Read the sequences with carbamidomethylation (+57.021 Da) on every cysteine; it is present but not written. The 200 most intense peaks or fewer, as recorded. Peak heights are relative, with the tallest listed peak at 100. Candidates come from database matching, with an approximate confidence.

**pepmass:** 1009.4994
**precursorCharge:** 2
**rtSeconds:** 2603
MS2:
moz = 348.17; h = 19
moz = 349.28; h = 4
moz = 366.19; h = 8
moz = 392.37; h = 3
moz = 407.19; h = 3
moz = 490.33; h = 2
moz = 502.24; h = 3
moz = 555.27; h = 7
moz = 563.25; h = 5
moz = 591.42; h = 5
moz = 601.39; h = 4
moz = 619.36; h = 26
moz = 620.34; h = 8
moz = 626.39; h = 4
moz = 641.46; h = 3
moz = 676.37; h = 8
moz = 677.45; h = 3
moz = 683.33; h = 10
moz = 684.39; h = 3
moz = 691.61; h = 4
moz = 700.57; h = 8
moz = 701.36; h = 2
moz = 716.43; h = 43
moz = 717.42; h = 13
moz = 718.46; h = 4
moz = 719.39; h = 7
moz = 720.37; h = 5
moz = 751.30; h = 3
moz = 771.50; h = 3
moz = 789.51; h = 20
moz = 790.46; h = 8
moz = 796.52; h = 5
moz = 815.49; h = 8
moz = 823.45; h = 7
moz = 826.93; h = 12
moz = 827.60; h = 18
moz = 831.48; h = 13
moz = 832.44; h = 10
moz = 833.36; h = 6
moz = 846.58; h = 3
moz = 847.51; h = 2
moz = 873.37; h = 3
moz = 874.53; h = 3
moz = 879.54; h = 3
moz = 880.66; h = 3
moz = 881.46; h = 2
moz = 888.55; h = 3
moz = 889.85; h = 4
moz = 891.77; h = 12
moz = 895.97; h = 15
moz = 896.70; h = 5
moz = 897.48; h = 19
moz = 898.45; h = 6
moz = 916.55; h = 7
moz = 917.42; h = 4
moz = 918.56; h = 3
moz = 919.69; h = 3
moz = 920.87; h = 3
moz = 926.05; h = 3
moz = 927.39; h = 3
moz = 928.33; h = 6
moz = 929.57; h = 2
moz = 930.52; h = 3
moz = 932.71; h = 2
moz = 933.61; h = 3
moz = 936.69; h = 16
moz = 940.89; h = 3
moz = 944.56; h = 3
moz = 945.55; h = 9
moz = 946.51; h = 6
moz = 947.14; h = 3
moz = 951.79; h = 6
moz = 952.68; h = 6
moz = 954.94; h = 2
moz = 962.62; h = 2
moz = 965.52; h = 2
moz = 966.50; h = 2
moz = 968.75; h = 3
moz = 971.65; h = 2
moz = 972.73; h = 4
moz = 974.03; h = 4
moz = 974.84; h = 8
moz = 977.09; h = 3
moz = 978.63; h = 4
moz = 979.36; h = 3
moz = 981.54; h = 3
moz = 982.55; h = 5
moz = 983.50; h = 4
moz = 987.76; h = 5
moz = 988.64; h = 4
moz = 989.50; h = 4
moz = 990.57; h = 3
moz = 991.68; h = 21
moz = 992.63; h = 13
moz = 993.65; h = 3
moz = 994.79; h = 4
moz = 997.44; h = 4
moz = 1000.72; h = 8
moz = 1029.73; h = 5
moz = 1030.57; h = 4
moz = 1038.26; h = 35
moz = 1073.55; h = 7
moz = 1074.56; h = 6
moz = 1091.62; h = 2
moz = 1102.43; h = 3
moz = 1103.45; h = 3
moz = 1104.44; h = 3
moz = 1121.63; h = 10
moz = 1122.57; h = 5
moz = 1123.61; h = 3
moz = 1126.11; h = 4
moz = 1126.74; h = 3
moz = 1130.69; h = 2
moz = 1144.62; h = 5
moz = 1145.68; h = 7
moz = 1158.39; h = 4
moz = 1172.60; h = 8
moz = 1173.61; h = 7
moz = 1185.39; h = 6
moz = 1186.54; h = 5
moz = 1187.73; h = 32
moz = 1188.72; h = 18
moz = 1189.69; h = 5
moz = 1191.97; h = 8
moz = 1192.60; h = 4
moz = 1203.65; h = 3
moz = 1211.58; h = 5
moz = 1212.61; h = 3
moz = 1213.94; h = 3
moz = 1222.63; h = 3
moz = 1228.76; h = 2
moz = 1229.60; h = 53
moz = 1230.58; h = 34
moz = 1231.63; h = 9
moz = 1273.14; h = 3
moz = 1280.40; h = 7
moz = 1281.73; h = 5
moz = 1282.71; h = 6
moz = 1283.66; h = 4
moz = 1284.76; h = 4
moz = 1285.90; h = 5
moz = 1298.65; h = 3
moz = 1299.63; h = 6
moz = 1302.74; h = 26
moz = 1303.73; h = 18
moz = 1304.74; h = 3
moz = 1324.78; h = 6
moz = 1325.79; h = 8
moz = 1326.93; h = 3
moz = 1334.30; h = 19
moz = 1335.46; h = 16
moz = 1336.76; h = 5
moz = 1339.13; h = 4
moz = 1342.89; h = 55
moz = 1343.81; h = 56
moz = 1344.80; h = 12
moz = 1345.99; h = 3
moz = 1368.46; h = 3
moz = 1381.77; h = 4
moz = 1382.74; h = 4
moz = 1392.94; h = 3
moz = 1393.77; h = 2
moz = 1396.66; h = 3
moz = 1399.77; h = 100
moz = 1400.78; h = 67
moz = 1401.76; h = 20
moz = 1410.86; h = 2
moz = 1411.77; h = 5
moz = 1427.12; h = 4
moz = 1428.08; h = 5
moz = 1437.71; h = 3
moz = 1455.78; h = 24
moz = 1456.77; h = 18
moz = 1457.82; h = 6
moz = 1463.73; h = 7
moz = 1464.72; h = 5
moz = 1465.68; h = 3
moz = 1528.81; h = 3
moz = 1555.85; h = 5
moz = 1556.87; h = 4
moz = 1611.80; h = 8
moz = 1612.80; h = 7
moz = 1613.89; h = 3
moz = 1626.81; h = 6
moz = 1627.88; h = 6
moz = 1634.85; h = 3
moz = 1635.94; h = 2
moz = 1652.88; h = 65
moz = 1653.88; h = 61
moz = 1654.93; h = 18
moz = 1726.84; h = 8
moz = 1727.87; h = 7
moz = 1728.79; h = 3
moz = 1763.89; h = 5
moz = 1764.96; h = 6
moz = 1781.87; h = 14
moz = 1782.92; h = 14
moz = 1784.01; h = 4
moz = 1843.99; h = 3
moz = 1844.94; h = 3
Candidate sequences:
1) YKDGVLLGCDTLGAYGSTK [near certain, 99%]
Formula: C88H140N22O30S; Theoretical neutral mass: 2016.9826 Da; Error: +0.8 ppm; Matched intensity: 26%; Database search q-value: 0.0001; From protein: Proteasome subunit beta (CHLRE_06g280850v5, A8J212); Taxon: Chlamydomonas reinhardtii; Neutral mass: 2016.984 Da; Residues the ladder does not order: Y1-K2, G4-V5, C9-D10, G16-T18
Assignments:
b3	407.19
y5	555.27
b5	563.25
y6	626.39
b6	676.37
b6 isotope	677.45
y7	683.33
y7 isotope	684.39
b7-H2O	771.50
b7	789.51
b7 isotope	790.46
y8	796.52
b8	846.58
y9-H2O	879.54
y9	897.48
y9 isotope	898.45
b18++	936.69
b10	1121.63
b10 isotope	1122.57
y11	1172.60
y12-H2O	1211.58
b11	1222.63
y12	1229.60
y12 isotope	1230.58
y13	1342.89
y13 isotope	1343.81
y14-H2O	1437.71
y14	1455.78
y14 isotope	1456.77
b14	1463.73
b14 isotope	1464.72
y16	1611.80
y16 isotope	1612.80
b15	1626.81
b15 isotope	1627.88
y17	1726.84
y17 isotope	1727.87

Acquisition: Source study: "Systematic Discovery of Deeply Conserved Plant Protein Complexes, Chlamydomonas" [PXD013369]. In terms of species, the sample is from Chlamydomonas reinhardtii. The sample: run type: fraction series; material: whole cells; fraction: 50. Digestion enzyme: trypsin. The peptide ions were fragmented by CID. Low-resolution MS/MS; allow 0.5 m/z on fragment masses.